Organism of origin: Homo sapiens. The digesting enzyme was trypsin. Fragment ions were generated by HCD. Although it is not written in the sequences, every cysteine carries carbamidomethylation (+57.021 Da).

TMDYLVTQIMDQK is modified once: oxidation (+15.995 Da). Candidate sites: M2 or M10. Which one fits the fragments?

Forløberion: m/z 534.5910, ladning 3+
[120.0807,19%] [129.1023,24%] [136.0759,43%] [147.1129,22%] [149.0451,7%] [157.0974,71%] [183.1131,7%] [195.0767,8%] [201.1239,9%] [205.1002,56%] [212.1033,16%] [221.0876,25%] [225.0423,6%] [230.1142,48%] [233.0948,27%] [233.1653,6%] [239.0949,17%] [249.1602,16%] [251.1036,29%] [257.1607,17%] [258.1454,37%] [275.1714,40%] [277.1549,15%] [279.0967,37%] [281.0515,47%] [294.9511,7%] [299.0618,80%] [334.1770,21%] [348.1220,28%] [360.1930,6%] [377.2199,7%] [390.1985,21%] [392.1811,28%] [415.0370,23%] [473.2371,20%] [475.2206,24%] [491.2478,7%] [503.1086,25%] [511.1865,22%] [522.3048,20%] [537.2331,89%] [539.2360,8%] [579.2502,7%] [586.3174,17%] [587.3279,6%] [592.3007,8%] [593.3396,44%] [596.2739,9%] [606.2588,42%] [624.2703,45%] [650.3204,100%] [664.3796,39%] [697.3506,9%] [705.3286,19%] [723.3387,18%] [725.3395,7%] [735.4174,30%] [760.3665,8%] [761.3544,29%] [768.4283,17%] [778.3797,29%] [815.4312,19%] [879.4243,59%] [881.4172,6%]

The position is M10, as in TMDYLVTQIM[Oxidation]DQK. The site that agrees with y4 at 537.2331, y5 at 650.3204 and y7 at 879.4243 is M10 and not M2.

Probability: 0.99
Fragment matches: 147.1129 = y1 | 275.1714 = y2 | 390.1985 = y3 | 537.2331 = y4 | 650.3204 = y5 | 778.3797 = y6 | 879.4243 = y7 | 233.0948 = b2 | 348.1220 = b3 | 511.1865 = b4 | 624.2703 = b5 | 723.3387 = b6 | 129.1023 = y1-H2O | 257.1607 = y2-H2O | 258.1454 = y2-NH3 | 473.2371 = y4-CH4SO | 586.3174 = y5-CH4SO | 760.3665 = y6-H2O | 761.3544 = y6-NH3 | 815.4312 = y7-CH4SO | 606.2588 = b5-H2O | 705.3286 = b6-H2O | 205.1002 = a2 | 596.2739 = a5 | 183.1131 = int VT-H2O | 201.1239 = int VT | 212.1033 = int TQ-H2O | 230.1142 = int TQ | 249.1602 = int YL-CO | 251.1036 = int DY-CO | 277.1549 = int YL | 279.0967 = int DY | 392.1811 = int DYL | 491.2478 = int DYLV | 136.0759 = Y immonium